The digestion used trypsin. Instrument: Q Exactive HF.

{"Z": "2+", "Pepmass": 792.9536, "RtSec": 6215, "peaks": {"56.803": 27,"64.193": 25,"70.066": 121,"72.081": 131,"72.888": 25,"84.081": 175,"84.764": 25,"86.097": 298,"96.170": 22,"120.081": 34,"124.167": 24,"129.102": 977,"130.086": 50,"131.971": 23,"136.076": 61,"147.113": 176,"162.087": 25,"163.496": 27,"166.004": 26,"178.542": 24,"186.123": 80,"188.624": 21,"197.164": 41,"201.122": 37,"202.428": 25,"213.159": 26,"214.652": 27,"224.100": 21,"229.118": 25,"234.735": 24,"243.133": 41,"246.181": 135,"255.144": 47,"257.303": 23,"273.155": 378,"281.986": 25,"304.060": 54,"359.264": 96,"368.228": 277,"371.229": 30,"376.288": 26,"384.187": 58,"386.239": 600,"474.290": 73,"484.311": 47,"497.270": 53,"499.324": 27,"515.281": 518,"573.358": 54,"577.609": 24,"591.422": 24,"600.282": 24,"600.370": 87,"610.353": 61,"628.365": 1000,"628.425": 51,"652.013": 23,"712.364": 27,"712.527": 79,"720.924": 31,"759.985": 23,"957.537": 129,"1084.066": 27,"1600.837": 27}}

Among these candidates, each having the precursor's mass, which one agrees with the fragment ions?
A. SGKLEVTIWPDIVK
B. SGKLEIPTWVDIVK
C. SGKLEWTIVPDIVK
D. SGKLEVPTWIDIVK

SGKLEIPTWVDIVK, listed as B. Matched b and y ions stand at 8 for A, 11 for B, 8 for C and 8 for D.

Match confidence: 0.99
Assigned peaks: 147.113: y1, 246.181: y2, 359.264: y3, 474.290: y4, 573.358: y5, 957.537: y8, 720.924: y12²⁺, 273.155: b3, 386.239: b4, 515.281: b5, 628.365: b6, 129.102: y1-H2O, 130.086: y1-NH3, 255.144: b3-H2O, 368.228: b4-H2O, 497.270: b5-H2O, 610.353: b6-H2O, 600.370: a6, 186.123: int(GK), 201.122: int(DI-CO), 213.159: int(IV), 229.118: int(DI), 243.133: int(LE), 371.229: int(KLE), 484.311: int(KLEI), 712.364: int(PTWVDI), 70.066: imm P, 72.081: imm V, 84.081: imm K-NH3, 86.097: imm L/I